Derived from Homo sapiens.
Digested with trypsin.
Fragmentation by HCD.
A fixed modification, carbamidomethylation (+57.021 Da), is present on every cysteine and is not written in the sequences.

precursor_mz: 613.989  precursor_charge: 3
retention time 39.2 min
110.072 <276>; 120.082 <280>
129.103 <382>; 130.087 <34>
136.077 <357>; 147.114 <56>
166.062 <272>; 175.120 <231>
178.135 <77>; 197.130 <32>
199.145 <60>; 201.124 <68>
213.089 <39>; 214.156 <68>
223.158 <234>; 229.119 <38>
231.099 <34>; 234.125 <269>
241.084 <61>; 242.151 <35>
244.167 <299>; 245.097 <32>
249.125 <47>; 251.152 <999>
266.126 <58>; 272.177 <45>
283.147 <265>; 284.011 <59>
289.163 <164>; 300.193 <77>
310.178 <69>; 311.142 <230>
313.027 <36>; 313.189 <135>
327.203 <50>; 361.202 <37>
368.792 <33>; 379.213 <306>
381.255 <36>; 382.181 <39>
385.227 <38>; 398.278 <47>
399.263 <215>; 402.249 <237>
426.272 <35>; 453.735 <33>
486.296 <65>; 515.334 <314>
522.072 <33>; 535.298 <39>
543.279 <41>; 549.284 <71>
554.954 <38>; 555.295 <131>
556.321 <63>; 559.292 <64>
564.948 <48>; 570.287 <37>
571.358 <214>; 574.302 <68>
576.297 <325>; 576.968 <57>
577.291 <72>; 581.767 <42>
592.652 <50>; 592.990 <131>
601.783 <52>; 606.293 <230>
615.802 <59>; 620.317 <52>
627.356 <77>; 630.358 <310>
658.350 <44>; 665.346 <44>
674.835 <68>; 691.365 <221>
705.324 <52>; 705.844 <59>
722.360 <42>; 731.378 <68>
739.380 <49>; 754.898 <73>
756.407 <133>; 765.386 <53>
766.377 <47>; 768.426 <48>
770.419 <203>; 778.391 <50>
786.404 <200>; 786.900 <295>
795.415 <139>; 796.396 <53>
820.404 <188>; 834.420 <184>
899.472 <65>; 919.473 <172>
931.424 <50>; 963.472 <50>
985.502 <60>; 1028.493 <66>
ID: LHQIKQEEGM[Oxidation]DLINR
Confidence: 0.99
Mods: oxidation on M10
Calculated monoisotopic mass: 1838.9309 Da
Explained intensity: 40%
Backbone bonds with an ion: 11 of 14
From protein: PPP2R1A-PPP2R2A-interacting phosphatase regulator 1 (PABIR1, Q96E09)
Position in protein: 85-99
Order taken from the database: K5-E7, G9-M10
Fragment annotation:
- 251.152: b2
- 576.297: y14+++
- 515.334: y4
- 630.358: y5
- 379.213: b3
- 786.900: y13-NH3++
- 110.072: immonium H
- 402.249: y3
- 223.158: a2
- 175.120: y1
- 770.419: y7-CH4SO
- 786.404: y13-H2O++
- 834.420: y7
- 289.163: y2
- 795.415: y13++
- 731.378: y12++
- 674.835: y11++
- 601.783: y10-H2O++
- 592.652: p-CH4SO+++
- 963.472: y8
- 385.227: y3-NH3
- 361.202: b3-H2O